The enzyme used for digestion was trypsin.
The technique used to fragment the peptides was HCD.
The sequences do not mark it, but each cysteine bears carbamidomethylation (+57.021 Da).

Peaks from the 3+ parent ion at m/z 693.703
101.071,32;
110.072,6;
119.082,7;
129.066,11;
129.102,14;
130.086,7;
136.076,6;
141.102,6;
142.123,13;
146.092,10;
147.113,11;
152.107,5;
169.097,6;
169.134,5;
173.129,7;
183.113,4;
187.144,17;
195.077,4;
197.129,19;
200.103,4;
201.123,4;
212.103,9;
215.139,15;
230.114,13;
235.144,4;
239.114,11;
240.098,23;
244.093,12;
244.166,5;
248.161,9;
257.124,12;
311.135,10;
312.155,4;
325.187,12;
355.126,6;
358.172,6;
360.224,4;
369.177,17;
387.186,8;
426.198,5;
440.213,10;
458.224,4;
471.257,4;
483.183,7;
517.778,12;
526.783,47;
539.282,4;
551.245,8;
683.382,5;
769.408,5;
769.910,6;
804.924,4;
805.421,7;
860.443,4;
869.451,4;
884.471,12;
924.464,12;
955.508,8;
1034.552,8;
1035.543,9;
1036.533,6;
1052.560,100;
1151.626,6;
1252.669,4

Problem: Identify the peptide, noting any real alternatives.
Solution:
  LTQQAGDLTVPAGGQRTHTK, 0.99

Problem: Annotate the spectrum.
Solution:
  101.071 imm. Q
  110.072 imm. H
  129.066 AG internal
  129.102 y1-H2O
  130.086 y1-NH3
  141.102 PA-CO internal
  147.113 y1
  169.097 PA internal
  173.129 TV-CO internal
  183.113 TV-H2O internal
  187.144 a2
  197.129 b2-H2O
  200.103 QA internal
  201.123 TV internal
  212.103 TQ-H2O internal
  215.139 b2
  230.114 TQ internal
  239.114 TH internal
  244.093 AGD internal
  248.161 y2
  257.124 QQ internal
  325.187 b3-H2O
  358.172 TQQ internal
  387.186 GDLT internal
  471.257 b4
  517.778 y10-H2O++
  526.783 y10++
  683.382 y13++
  769.408 y15++
  769.910 y15++ isotope
  804.924 y16++
  805.421 y16++ isotope
  860.443 y17-NH3++
  884.471 y8
  924.464 y18-NH3++
  955.508 y9
  1034.552 y10-H2O
  1035.543 y10-NH3
  1052.560 y10
  1151.626 y11

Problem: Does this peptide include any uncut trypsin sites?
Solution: Missed sites: 1, after R16.